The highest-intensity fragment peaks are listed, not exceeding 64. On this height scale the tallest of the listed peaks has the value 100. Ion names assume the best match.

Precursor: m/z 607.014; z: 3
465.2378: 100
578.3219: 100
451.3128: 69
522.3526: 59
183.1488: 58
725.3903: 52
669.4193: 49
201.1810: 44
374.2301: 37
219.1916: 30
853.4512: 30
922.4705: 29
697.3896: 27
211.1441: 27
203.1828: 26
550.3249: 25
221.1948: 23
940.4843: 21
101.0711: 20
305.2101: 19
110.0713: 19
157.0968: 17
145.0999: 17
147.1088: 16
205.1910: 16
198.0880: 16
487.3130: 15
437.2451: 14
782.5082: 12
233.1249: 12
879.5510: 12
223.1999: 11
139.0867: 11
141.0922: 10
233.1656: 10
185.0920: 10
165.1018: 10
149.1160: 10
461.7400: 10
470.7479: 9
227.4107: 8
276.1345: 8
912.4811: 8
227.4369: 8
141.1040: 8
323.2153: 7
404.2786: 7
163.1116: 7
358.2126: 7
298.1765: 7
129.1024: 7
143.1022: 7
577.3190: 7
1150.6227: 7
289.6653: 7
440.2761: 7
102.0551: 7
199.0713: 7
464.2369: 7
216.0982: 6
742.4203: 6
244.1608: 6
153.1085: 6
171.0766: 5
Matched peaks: 451.3128 [y1 +K[iTRAQ8plex]], 522.3526 [y2 +A], 669.4193 [y3 +F], 782.5082 [y4 +L], 879.5510 [y5 +P], 440.2761 [y5(2+)], 465.2378 [b1 +[iTRAQ8plex]-C[Carbamidomethyl]], 578.3219 [b2 +L], 725.3903 [b3 +F], 853.4512 [b4 +Q], 940.4843 [b5 +S], 1150.6227 [b7 +PL], 922.4705 [b5-H2O], 437.2451 [a1], 550.3249 [a2], 697.3896 [a3], 912.4811 [a5], 157.0968 [int. SP-CO], 183.1488 [int. PL-CO], 185.0920 [int. SP], 198.0880 [int. QS-H2O], 211.1441 [int. PL], 216.0982 [int. QS], 276.1345 [int. FQ], 298.1765 [int. SPL], 358.2126 [int. PLF], 101.0711 [Q immonium], 305.2101 [intact tag]
Peptide: [iTRAQ8plex]-C[Carbamidomethyl]LFQSPLFAK[iTRAQ8plex]
Confidence: 99%
Alternatives: -
Molecular formula: C71[13C]14H135N19[15N]2O20S | Theoretical neutral mass: 1818.0323 Da | Explained intensity: 64% | Organism: Capra hircus | Neutral mass: 1818.020 Da | Order not fixed by the main ion series: none

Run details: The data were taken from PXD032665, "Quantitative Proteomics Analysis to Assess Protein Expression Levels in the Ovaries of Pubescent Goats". This sample is of Capra hircus origin. Conditions of this sample: strain: Anhui white goat; material: ovary; itraq mix: prepubertal and pubertal ovaries. The proteins were cleaved with trypsin. Measured on Q Exactive HF.